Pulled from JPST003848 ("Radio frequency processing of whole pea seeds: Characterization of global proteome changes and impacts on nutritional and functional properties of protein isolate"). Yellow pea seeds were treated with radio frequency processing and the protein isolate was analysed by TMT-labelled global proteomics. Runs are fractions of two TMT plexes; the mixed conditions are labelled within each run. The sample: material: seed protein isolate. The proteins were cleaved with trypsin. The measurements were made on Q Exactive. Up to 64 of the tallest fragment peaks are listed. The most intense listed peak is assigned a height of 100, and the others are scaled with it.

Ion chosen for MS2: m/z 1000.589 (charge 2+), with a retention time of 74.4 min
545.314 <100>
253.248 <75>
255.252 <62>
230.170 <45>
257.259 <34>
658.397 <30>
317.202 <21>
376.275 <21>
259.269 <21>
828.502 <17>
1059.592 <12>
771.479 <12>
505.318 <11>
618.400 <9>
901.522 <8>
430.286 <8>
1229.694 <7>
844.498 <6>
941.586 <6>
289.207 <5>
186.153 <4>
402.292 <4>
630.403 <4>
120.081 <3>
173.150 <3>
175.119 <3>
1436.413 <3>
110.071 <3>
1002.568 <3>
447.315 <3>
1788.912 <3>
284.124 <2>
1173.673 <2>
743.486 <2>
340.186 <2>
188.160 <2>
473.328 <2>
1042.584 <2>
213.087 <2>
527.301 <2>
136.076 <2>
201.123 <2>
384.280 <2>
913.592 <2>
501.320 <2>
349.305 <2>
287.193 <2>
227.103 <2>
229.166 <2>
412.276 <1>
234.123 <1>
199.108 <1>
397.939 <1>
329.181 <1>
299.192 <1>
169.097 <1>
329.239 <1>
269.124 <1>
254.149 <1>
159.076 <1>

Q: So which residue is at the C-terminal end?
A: Lysine, symbol K.

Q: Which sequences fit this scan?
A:
#1 [TMT6plex]-SIDIIGLGTGPELEK[TMT6plex] - confident

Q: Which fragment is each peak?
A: 376.275 y1, 505.318 y2, 618.400 y3, 844.498 y5, 901.522 y6, 1002.568 y7, 1059.592 y8, 1229.694 y10, 317.202 b1, 430.286 b2, 545.314 b3, 658.397 b4, 771.479 b5, 828.502 b6, 941.586 b7, 412.276 b2-H2O, 527.301 b3-H2O, 289.207 a1, 402.292 a2, 630.403 a4, 743.486 a5, 913.592 a7, 159.076 internal GT, 199.108 internal PE-CO, 227.103 internal PE, 284.124 internal GPE, 329.181 internal GLGT, 340.186 internal PEL, 230.170 whole tag

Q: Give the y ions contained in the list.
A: y1, y2, y3, y5, y6, y7, y8 and y10.

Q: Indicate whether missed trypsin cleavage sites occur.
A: None were missed.

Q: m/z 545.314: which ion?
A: Ion b3 is the peak at m/z 545.314: the first 3 residues (SID), charge 1+.

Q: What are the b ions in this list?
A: b1, b2, b3, b4, b5, b6 and b7.